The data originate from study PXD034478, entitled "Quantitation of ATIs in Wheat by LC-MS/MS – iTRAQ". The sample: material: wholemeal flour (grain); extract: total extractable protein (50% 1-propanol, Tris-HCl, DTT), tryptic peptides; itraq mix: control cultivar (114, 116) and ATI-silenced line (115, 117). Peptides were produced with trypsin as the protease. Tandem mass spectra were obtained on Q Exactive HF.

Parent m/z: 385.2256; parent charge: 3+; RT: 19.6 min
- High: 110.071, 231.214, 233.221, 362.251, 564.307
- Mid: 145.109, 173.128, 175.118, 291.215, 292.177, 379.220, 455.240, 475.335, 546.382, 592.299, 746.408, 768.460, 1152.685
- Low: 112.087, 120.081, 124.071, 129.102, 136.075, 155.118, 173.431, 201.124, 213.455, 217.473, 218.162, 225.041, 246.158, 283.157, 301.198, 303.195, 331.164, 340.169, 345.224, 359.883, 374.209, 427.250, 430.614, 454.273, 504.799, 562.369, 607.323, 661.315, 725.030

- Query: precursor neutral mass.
  Mass (neutral) 1152.655 Da, computed as (m/z − 1.00728) × 3.

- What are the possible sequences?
  (+144.10)-FYHSLAK(+144.10) [99%]

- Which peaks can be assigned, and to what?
  y1 +K(+144.10): 291.215
y2 +A: 362.251
y3 +L: 475.335
y4 +S: 562.369
b1 +(+144.10)-F: 292.177
b2 +Y: 455.240
b3 +H: 592.299
b4²⁺ +S: 340.169
y2-NH3: 345.224
b4-H2O: 661.315
b4-H2O²⁺: 331.164
a3: 564.307
precursor-H2O³⁺: 379.220
int SL-CO: 173.128
int SL: 201.124
imm. H: 110.071
imm. F: 120.081
imm. Y: 136.075
tag ion: 145.109

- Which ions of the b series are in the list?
  b1, b2, b3 and b4.